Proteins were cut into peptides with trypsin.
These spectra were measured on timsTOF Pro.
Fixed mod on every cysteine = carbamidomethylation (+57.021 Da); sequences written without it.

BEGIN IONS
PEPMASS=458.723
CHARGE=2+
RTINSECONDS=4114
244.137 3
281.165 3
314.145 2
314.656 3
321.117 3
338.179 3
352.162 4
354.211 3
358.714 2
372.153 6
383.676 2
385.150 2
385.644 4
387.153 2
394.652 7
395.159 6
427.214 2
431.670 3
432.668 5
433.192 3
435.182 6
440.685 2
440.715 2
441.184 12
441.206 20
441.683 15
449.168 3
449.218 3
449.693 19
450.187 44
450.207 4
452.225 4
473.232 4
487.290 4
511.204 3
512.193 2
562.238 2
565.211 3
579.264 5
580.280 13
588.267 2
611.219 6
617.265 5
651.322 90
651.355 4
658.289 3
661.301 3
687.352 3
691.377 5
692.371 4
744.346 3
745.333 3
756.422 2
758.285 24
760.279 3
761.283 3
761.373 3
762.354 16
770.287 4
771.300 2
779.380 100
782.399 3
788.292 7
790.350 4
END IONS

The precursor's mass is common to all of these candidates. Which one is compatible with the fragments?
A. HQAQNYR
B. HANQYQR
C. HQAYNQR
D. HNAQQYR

The peptide is HQAQNYR (A). The b and y ions that match come to 6 for A, 1 for B, 3 for C and 3 for D.

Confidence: 0.98
Assignments:
y6: 779.380
y5: 651.322
y6-17: 762.354
y4: 580.280
b5: 579.264
y3: 452.225
parent-17^2: 450.207
y2: 338.179
b5-17: 562.238
int(AQN): 314.145